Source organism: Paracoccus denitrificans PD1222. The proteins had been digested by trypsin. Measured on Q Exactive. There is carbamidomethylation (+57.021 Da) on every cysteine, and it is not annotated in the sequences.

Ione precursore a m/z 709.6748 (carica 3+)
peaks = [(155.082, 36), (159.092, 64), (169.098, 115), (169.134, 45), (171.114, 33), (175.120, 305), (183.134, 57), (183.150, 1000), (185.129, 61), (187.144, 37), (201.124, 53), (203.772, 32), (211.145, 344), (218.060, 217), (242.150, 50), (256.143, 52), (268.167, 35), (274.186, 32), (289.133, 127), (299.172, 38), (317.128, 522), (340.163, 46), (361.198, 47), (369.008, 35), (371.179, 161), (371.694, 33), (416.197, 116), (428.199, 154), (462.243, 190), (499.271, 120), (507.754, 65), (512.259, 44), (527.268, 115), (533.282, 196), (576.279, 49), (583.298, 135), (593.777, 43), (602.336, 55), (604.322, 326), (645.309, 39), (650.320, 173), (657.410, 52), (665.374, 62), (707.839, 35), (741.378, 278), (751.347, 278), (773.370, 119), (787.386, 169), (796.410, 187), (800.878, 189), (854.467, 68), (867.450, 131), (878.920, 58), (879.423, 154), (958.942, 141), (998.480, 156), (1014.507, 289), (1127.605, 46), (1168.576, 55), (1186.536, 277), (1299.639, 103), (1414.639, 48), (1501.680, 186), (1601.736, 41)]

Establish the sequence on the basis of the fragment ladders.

The uncharged mass of the precursor at m/z 709.6748 (3+) is 2126.003 Da.

From the C-terminus, the y series, with water plus one proton (19.018) as its origin:
y1 175.120: +156.102 = R
y2 361.198: +186.078 = W
y3 462.243: +101.045 = T
y4 533.282: +71.039 = A
y5 604.322: +71.040 = A
y6 741.378: +137.056 = H
y7 854.467: +113.089 = L/I
y8 1014.507: +160.040 = C(+57.02)
y10 1186.536: +172.029 = maybe D + G; order not shown
y11 1299.639: +113.103 = L/I
y13 1501.680: +202.041 = maybe D + S; order not shown
Last y -> MH+ (whole peptide): 625.33 = an unread stretch

Reading the b ions from the N-terminus, with a proton (1.007) as the start:
b2 211.145: +210.138 = maybe L/I + P; order not shown
b3 371.179: +160.034 = C(+57.02)
b4 428.199: +57.020 = G
b5 527.268: +99.069 = V

Given the precursor mass, the b ion at 527.268 and the y ion at 1501.680 break bonds that are 99.07 apart: V

Sequence with mass gaps: [gap 210.138]CGVV[gap 202.041]L[gap 172.029]CLHAATWR. Mass does not tell L from I, so L stands for either.

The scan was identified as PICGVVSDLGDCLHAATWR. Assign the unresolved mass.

PI weighs 210.137, for the gap of 210.138.
SD weighs 202.059, for the gap of 202.041.
GD weighs 172.048, for the gap of 172.029.
The whole peptide comes to 2126.004 Da, against 2126.003 measured.

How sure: very strong
Identified fragments:
- 175.120: y1
- 361.198: y2
- 462.243: y3
- 533.282: y4
- 604.322: y5
- 741.378: y6
- 854.467: y7
- 1014.507: y8
- 507.754: y8++
- 1186.536: y10
- 593.777: y10++
- 1299.639: y11
- 650.320: y11++
- 1414.639: y12
- 707.839: y12++
- 1501.680: y13
- 751.347: y13++
- 800.878: y14++
- 878.920: y16++
- 958.942: y17++
- 211.145: b2
- 371.179: b3
- 428.199: b4
- 527.268: b5
- 998.480: b10
- 183.150: a2
- 499.271: a5
- 171.114: LG internal
- 218.060: CG internal
- 317.128: CGV internal
- 416.197: CGVV internal
- 159.092: imm W